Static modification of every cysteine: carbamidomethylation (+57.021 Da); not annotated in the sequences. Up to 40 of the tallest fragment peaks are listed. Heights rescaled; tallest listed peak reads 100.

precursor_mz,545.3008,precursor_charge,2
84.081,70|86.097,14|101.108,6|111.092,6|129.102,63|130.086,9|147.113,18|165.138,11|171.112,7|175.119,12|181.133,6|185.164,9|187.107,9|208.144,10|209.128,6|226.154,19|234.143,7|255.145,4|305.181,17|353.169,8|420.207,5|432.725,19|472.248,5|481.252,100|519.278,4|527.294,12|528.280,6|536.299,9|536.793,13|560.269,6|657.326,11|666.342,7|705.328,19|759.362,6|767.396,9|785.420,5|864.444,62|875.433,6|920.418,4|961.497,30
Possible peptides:
#1 KPPTFVDASK | 99%
Modified residues: none
Calculated monoisotopic mass: 1088.5866 Da
Matched intensity: 78%
Backbone bonds with an ion: 9 of 9
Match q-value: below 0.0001
Observed mass: 1088.587 Da
Fragment matches:
m/z 481.25: y9++
m/z 84.08: K-NH3 immonium
m/z 129.10: y1-H2O
m/z 864.44: y8
m/z 961.50: y9
m/z 226.15: b2
m/z 432.73: y8++
m/z 147.11: y1
m/z 305.18: y3
m/z 536.79: precursor-NH3++
m/z 657.33: internal PPTFVD
m/z 208.14: b2-H2O
m/z 536.30: precursor-H2O++
m/z 130.09: y1-NH3
m/z 767.40: y7
m/z 234.14: y2
m/z 666.34: y6
m/z 560.27: internal PTFVD
m/z 101.11: a1
m/z 209.13: b2-NH3
m/z 420.21: y4
m/z 785.42: b7
m/z 472.25: b9++
m/z 519.28: y5

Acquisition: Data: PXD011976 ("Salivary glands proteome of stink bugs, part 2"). Taxonomy: Nezara viridula. Salivary gland proteomes of two phytophagous stink bugs, the invasive brown marmorated stink bug and the native southern green stink bug, were characterised by LC-MS/MS to compare salivary protein functions relevant to plant-insect interactions. This part of the dataset holds the southern green stink bug sample. Conditions of this sample: material: salivary glands; sex and stage: mature female; extract: soluble protein extract, trypsin digest. The digest was prepared with trypsin. Spectra were acquired on Q Exactive Plus.